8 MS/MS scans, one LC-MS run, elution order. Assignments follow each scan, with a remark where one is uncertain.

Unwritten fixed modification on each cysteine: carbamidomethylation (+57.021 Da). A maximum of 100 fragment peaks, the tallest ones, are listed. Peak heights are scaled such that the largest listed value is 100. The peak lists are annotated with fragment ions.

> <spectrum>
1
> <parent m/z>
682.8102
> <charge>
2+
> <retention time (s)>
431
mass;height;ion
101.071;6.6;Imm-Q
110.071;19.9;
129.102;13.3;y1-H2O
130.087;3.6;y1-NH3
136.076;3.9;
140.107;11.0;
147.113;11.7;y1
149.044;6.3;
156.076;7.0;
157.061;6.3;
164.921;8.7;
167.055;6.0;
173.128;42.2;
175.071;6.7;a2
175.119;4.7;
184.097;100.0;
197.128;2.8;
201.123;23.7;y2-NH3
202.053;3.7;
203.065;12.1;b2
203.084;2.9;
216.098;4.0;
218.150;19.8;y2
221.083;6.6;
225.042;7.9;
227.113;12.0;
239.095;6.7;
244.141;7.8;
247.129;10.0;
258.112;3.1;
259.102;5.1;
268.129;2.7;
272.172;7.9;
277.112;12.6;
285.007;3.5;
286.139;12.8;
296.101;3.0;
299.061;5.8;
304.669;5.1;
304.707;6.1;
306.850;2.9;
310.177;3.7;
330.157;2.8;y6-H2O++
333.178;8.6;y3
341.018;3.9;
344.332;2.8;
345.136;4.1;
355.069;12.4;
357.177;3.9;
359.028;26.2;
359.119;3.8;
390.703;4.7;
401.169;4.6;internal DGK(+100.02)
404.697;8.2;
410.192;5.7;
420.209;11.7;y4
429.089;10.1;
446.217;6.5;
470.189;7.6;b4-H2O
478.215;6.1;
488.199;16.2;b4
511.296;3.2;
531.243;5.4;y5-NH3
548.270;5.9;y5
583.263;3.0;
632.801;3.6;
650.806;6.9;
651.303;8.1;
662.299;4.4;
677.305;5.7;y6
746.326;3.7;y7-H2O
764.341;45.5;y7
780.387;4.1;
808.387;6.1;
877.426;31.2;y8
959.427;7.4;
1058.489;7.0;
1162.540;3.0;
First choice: SDGK(+100.02)ISEQSDAK
Reliability: 99%
Elemental formula: C54H89N15O26 | Intensity explained: 33% | Backbone bonds with an ion: 9 of 11 | Taxon: Mus musculus | Residues whose order the peaks leave open: S1-D2, G3-K4

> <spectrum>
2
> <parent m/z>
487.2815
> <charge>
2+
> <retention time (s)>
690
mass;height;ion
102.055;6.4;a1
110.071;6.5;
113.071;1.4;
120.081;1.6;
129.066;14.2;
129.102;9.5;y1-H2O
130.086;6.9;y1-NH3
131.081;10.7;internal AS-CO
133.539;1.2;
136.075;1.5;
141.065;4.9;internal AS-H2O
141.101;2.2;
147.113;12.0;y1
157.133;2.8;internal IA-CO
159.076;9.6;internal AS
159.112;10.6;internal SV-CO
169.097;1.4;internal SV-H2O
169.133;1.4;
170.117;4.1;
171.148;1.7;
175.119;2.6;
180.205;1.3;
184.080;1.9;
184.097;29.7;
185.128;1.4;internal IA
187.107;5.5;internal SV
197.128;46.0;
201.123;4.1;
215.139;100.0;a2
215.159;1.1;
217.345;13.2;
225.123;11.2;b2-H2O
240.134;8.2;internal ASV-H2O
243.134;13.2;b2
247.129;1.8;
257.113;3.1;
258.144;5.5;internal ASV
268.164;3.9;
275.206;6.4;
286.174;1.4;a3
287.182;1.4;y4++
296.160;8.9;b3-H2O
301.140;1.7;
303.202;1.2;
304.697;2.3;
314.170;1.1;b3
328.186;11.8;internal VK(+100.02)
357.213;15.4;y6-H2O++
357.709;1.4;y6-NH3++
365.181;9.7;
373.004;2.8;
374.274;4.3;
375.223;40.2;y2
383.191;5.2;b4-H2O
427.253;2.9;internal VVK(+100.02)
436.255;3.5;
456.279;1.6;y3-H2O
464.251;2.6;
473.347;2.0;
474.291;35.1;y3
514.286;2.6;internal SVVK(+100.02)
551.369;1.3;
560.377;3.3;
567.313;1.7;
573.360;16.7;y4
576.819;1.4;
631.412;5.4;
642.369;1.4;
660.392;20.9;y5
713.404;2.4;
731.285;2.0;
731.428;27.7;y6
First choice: EIASVVK(+100.02)K
Reliability: 99%
Elemental formula: C43H76N10O15 | Intensity explained: 67% | Backbone bonds with an ion: 6 of 7 | Taxon: Mus musculus | Residues whose order the peaks leave open: E1-I2

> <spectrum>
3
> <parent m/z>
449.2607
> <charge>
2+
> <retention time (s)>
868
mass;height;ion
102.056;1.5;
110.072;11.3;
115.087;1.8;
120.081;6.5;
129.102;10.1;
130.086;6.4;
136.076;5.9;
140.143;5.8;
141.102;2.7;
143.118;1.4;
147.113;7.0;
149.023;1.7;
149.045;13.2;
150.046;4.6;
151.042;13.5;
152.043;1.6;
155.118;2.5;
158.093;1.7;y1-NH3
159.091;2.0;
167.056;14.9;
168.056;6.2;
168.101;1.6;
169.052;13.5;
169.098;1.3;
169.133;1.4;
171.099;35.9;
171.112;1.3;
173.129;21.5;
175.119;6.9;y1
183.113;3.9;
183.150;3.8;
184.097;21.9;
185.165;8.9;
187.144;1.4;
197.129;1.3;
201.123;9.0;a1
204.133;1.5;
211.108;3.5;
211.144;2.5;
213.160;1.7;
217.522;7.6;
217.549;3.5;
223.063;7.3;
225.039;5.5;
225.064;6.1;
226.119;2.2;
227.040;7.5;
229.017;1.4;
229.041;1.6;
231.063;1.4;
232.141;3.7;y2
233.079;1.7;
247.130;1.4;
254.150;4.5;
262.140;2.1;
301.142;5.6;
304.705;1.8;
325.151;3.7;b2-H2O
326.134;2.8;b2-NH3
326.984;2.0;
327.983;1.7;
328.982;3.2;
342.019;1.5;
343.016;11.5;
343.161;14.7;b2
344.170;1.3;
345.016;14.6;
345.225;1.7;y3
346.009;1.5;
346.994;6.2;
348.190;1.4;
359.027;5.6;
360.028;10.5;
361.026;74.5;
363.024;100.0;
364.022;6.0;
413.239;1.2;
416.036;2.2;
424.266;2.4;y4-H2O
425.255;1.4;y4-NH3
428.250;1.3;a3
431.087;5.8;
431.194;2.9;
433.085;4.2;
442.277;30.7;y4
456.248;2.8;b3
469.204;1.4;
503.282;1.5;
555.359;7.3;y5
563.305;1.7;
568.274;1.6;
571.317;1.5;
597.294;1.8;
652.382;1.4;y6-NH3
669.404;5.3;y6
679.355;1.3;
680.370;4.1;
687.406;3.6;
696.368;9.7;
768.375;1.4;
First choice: K(+100.02)NIPLGR
Reliability: 90%
Elemental formula: C39H68N12O12 | Intensity explained: 14% | Backbone bonds with an ion: 6 of 6 | Taxon: Mus musculus | Residues whose order the peaks leave open: none

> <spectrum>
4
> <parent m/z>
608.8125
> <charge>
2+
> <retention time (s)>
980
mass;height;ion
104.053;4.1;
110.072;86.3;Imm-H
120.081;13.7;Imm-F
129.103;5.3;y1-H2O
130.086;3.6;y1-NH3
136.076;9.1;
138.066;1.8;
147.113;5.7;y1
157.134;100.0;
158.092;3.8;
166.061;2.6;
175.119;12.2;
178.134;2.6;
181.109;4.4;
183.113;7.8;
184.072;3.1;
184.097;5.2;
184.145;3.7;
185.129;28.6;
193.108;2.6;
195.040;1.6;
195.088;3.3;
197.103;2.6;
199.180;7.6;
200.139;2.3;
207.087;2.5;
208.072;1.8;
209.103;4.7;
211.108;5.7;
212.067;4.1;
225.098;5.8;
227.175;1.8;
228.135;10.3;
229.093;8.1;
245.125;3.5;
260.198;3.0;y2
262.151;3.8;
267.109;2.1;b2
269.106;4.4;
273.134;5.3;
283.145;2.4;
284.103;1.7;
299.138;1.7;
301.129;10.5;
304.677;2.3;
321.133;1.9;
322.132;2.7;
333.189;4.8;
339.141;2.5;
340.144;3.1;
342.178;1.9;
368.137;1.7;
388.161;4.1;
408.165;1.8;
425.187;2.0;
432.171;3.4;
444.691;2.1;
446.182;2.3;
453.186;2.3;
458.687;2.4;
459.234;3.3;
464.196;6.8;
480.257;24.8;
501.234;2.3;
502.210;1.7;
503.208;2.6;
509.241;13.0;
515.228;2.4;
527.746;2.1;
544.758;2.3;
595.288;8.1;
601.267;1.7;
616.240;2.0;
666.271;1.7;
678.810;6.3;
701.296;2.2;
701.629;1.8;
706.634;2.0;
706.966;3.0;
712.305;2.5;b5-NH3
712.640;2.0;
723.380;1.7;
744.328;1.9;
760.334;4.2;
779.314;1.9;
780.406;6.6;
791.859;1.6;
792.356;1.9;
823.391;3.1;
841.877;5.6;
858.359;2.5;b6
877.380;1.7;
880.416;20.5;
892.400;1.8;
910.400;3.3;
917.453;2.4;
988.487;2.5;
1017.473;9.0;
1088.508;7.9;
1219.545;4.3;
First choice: HEK(+100.02)FSEVLK
Reliability: 90%
Elemental formula: C55H85N13O18 | Intensity explained: 20% | Backbone bonds with an ion: 4 of 8 | Taxon: Mus musculus | Residues whose order the peaks leave open: H1-E2, K3-E6

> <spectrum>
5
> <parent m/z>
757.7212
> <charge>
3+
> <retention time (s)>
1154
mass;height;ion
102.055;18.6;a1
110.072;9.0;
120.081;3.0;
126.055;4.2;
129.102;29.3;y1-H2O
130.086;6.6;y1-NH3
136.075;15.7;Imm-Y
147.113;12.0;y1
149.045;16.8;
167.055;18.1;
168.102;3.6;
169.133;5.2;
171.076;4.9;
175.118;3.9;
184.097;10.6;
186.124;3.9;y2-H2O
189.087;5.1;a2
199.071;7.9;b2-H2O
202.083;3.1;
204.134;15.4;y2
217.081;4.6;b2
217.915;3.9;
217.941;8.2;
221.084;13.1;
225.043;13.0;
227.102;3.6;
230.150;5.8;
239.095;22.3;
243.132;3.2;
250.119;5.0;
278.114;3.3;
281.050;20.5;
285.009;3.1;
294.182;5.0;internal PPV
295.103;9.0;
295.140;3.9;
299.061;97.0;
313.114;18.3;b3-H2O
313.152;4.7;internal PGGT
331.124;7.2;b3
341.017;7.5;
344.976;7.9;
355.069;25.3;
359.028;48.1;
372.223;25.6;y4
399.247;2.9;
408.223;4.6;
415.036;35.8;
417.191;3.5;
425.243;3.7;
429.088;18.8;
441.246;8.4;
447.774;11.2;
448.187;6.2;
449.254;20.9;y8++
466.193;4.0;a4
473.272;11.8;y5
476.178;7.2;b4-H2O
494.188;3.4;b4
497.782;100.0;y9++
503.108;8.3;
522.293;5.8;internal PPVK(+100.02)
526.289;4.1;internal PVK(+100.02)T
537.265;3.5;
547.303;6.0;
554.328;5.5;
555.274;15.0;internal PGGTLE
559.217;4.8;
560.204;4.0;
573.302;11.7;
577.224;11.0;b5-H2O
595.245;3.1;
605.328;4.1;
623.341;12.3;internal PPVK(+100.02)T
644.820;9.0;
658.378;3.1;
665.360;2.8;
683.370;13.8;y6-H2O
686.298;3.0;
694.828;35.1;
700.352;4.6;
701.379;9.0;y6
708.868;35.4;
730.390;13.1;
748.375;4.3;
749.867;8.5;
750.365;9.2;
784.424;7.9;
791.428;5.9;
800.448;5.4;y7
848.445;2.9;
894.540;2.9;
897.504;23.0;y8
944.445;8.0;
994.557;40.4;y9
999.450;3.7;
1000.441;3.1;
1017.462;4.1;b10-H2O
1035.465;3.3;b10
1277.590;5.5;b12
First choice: ESNYTKPGGTLEPPVK(+100.02)TPAGK
Reliability: 99%
Elemental formula: C100H159N25O35 | Intensity explained: 41% | Backbone bonds with an ion: 12 of 20 | Taxon: Mus musculus | Residues whose order the peaks leave open: E1-S2, T5-T10, L11-E12, P18-A19

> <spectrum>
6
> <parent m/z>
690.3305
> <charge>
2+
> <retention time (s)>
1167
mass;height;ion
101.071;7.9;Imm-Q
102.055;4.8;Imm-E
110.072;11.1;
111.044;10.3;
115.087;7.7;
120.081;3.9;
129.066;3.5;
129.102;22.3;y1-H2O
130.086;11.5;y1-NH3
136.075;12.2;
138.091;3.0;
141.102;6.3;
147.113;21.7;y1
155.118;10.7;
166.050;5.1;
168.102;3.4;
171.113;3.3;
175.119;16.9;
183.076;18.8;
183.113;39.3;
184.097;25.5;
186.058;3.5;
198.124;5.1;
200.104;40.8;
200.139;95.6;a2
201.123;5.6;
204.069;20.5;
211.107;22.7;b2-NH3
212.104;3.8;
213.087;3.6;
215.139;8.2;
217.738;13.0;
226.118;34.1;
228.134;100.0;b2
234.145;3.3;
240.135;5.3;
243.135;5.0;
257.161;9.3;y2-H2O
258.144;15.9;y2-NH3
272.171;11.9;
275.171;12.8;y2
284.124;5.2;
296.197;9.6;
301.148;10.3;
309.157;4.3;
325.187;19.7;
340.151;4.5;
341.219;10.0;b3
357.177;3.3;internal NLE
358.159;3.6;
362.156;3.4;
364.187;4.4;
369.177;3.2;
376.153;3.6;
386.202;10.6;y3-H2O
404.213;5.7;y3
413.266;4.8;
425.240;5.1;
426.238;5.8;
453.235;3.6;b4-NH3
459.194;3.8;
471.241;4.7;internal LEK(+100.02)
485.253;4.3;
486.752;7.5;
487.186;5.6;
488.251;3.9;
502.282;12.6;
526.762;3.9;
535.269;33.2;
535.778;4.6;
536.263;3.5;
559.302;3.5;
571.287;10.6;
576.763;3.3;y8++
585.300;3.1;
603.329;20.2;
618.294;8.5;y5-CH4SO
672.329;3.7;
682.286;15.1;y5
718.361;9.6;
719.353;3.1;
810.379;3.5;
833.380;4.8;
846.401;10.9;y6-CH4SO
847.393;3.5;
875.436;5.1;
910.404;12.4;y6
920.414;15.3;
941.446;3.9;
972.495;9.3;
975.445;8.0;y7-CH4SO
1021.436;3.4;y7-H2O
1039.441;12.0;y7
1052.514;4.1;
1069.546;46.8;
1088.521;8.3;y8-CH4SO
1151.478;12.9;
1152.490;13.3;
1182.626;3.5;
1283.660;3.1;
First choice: LNLEK(+100.02)M(+15.99)MEQK
Reliability: 55%
Could also be: LNLEK(+100.02)MM(+15.99)EQK, 45%
The doubt is over which residue is modified.
Taxon: Mus musculus
Apparently also in the isolation window: AQTPQVYTIPPPREQMSK/3 at m/z 691.03, with 200.10 = b2; 234.15 = y2; 301.15 = b3; 875.44 = y7; 972.50 = y8; 1069.55 = y9; 1182.63 = y10

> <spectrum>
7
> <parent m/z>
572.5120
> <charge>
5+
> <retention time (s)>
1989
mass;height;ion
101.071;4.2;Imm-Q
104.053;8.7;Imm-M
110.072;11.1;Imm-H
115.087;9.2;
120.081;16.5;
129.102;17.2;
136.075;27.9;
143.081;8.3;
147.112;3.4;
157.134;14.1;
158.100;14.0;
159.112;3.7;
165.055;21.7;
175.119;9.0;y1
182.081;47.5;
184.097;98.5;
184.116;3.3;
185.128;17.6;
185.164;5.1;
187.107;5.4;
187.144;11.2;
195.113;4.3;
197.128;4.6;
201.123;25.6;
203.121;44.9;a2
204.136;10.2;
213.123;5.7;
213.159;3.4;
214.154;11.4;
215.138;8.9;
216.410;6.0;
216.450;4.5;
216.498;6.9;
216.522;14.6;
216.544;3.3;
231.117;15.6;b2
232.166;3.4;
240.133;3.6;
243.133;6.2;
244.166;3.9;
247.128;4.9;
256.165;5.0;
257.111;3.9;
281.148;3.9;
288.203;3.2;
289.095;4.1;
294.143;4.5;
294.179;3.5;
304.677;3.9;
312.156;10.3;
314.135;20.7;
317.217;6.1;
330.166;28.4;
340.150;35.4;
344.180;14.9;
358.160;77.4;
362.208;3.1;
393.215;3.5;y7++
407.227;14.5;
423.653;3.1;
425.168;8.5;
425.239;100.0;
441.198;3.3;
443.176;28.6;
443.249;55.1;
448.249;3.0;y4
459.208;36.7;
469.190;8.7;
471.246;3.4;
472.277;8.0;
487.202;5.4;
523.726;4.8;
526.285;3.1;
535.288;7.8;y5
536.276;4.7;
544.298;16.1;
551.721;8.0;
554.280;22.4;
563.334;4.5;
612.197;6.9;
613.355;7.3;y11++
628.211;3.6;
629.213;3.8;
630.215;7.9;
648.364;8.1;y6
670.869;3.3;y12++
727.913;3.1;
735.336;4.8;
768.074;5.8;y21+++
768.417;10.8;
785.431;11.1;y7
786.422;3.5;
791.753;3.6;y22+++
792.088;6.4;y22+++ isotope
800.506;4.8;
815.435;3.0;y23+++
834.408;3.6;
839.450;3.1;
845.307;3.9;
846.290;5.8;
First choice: MVLAAAGGVEHQQLLDLAQKHLSSVSR
Reliability: 90%
Elemental formula: C123H208N38O38S | Intensity explained: 13% | Backbone bonds with an ion: 11 of 26 | Taxon: Mus musculus | Residues whose order the peaks leave open: M1-V2, L3-A4, G7-L15, L17-K20, S24-S26

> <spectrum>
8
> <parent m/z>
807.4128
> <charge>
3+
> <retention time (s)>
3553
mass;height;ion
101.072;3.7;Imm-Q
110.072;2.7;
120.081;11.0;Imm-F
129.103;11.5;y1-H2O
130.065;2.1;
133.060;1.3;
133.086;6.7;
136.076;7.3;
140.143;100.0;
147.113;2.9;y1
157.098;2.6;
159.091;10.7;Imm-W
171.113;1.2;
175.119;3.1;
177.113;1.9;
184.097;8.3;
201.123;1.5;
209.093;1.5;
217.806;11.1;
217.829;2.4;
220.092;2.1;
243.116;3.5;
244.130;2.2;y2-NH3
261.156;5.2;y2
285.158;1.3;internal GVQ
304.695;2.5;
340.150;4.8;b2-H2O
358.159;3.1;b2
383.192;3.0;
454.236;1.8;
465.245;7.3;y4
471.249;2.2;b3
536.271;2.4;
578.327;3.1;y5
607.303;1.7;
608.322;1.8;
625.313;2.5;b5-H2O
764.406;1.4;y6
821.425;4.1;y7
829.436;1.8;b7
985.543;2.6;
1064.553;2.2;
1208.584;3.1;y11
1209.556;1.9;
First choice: EK(+100.02)LTAVSVGVQGSGWGWLGFNK
Reliability: 90%
Elemental formula: C111H166N28O33 | Intensity explained: 31% | Backbone bonds with an ion: 10 of 21 | Taxon: Mus musculus | Residues whose order the peaks leave open: E1-K2, T4-S7, V8-Q11, G12-W15, G19-F20

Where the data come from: Organism of origin: Mus musculus. Sample conditions: strain: C57BL/6; material: brain tissue; treatment: sham (saline injection); time: 3 days after surgery; extract: succinyllysine-enriched peptides. Enzymatic digestion was performed using trypsin. For these measurements the instrument was Q Exactive HF and fragmentation was done by HCD.